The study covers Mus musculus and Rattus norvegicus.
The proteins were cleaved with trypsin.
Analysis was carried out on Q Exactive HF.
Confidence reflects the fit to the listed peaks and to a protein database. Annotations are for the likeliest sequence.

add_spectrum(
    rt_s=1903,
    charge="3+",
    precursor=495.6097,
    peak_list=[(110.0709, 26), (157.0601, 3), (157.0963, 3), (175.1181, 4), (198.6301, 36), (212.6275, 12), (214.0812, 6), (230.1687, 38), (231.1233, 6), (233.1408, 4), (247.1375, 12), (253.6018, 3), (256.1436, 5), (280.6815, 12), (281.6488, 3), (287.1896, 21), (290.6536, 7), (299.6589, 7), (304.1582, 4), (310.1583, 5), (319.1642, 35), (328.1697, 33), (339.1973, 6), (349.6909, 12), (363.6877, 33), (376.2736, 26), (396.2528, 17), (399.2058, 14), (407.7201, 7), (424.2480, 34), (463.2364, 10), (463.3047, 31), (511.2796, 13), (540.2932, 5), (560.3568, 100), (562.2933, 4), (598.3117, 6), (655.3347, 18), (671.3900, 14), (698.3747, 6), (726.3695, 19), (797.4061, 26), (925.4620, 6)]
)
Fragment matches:
* 110.0709 = imm. H
* 212.6275 = b2(2+)
* 230.1687 = cleaved tag
* 247.1375 = b3-H2O(2+)
* 256.1436 = b3(2+)
* 280.6815 = y3(2+)
* 287.1896 = b1
* 290.6536 = b4-H2O(2+)
* 299.6589 = b4(2+)
* 319.1642 = b5-H2O(2+)
* 328.1697 = b5(2+)
* 363.6877 = b6(2+)
* 376.2736 = y1
* 396.2528 = a2
* 399.2058 = b7(2+)
* 424.2480 = b2
* 463.2364 = b8(2+)
* 463.3047 = y2
* 511.2796 = b3
* 560.3568 = y3
* 598.3117 = b4
* 655.3347 = b5
* 671.3900 = y4-NH3
* 698.3747 = a6
* 726.3695 = b6
* 797.4061 = b7
* 925.4620 = b8
Candidate peptides:
  (tmt)-GHSSGAAQPSK(tmt) 0.99
Error: -5.1 ppm | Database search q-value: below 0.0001 | Measured neutral mass: 1483.807 Da | Order not shown by the fragments: none